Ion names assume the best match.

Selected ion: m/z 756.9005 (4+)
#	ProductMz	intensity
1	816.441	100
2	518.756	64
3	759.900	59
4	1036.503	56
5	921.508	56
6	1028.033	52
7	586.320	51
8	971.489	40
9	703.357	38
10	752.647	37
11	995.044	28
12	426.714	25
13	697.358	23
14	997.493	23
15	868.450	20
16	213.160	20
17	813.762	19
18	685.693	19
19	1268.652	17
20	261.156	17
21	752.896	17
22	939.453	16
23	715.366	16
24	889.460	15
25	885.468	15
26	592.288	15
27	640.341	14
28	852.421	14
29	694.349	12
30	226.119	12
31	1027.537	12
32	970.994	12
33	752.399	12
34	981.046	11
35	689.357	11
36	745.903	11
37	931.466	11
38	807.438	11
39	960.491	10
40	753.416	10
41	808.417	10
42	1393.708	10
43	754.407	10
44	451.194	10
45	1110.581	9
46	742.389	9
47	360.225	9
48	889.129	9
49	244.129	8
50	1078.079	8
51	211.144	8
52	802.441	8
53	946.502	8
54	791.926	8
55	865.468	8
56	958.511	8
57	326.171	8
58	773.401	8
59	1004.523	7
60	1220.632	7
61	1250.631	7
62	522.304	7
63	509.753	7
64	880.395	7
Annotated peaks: [(261.156, "y2+ +NK"), (360.225, "y3+ +V"), (586.320, "y5+ +PE"), (715.366, "y6+ +E"), (852.421, "y7+ +H"), (426.714, "y7++"), (939.453, "y8+ +S"), (1036.503, "y9+ +P"), (518.756, "y9++"), (592.288, "y10++ +F"), (1393.708, "y12+ +PL"), (697.358, "y12++"), (640.341, "b6+"), (868.450, "b8+ +ID"), (997.493, "b9+ +E"), (1110.581, "b10+ +L"), (1268.652, "b12+ +GT"), (703.357, "b13++ +H"), (759.900, "b14++ +L"), (816.441, "b15++ +L"), (921.508, "b17++ +PL"), (995.044, "b18++ +F"), (813.762, "b22+++"), (889.129, "b24+++ +PE"), (244.129, "y2-NH3+"), (509.753, "y9-H2O++"), (1250.631, "b12-H2O+"), (694.349, "b13-H2O++"), (807.438, "b15-H2O++"), (1078.079, "b20-H2O++"), (752.399, "p-H2O++++"), (752.647, "p-NH3++++"), (211.144, "internal LP"), (213.160, "internal VI"), (326.171, "internal PEV"), (451.194, "internal PSHE"), (752.896, "p-NH3++++ isotope"), (889.460, "b24+++ isotope")]
Match: RPASEVIDELGTHLLPLFPSHEPEVNK
ID confidence: 0.99
Modifications: none | Molecular formula: C136H214N36O42 | Precursor mass error: +0.4 ppm | Share of listed intensity explained: 73% | Bond coverage: 16 of 26 | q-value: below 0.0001 | Source protein: Luciferase family protein (Pden_0230, A1AYK0) | Organism: Paracoccus denitrificans

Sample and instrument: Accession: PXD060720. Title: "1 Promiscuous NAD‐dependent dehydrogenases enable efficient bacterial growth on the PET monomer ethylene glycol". The sample was prepared from Paracoccus denitrificans SD1. Sample conditions: material: cells. Proteolysis: trypsin. Fragmentation by HCD; spectra measured on Orbitrap Exploris 480.